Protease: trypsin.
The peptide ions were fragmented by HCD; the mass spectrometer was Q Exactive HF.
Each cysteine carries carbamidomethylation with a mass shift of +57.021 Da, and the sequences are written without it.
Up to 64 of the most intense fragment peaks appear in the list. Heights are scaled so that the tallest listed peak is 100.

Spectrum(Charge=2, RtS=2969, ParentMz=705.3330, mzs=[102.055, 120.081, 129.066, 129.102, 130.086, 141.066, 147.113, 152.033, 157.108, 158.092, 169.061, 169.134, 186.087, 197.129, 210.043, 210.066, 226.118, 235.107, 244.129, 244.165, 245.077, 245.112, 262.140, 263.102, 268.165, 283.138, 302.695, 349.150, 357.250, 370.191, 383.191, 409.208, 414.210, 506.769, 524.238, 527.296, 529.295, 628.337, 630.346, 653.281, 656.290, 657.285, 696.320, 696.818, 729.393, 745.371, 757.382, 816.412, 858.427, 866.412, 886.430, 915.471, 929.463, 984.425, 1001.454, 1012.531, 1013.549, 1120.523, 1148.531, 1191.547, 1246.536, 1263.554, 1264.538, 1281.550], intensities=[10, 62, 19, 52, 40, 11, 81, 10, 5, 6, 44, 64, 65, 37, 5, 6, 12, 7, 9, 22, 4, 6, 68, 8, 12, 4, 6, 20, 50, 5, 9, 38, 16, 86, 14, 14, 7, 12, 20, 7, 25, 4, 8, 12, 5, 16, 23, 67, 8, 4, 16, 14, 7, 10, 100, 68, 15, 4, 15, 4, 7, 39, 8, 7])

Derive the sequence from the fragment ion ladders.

The neutral mass is 1408.651 Da for the 2+ precursor at m/z 705.3330.

Reading the y ions from the C-terminus, with water plus a proton (19.018) as the start:
y1 147.113: +128.095 = K
y2 262.140: +115.027 = D
y3 409.208: +147.068 = F
y4 524.238: +115.030 = D
y5 653.281: +129.043 = E
The gap from the last y ion to the whole peptide (MH+) is 756.38, which corresponds to an unresolved gap

Start at 1.007 (a proton) and follow the b series from the N-terminus:
b? 414.210: +413.203 = an unresolved gap
b? 527.296: +113.086 = L/I
b? 628.337: +101.041 = T
b? 757.382: +129.045 = E
b? 886.430: +129.048 = E
b? 1001.454: +115.024 = D
b? 1148.531: +147.077 = F
b? 1263.554: +115.023 = D
MH+ less water exceeds the last b ion by 128.09, corresponding to K

Together the steps give <413.203>LTEEDFDK, with each open stretch written as its mass. Read L as L or I.

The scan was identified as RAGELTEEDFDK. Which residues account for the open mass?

RAGE accounts for the 413.203 gap (calc. 413.202).
Its calculated mass is 1408.647 Da, and the precursor gives 1408.651.

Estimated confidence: firm, 99%
Peaks accounted for: 1001.454 -> b9, 147.113 -> y1, 262.140 -> y2, 120.081 -> imm F, 129.102 -> y1-H2O, 130.086 -> y1-NH3, 1263.554 -> b11, 409.208 -> y3, 757.382 -> b7, 129.066 -> internal-AG, 886.430 -> b8, 414.210 -> b4, 1148.531 -> b10, 524.238 -> y4, 527.296 -> b5, 696.818 -> prec-NH3^2, 628.337 -> b6, 984.425 -> b9-NH3, 102.055 -> imm E, 244.129 -> y2-H2O, 858.427 -> a8, 696.320 -> prec-H2O^2, 263.102 -> internal-DF, 653.281 -> y5, 1246.536 -> b11-NH3, 235.107 -> internal-DF-CO, 245.112 -> y2-NH3, 370.191 -> b7-H2O^2, 729.393 -> a7, 1120.523 -> a10, 245.077 -> internal-ED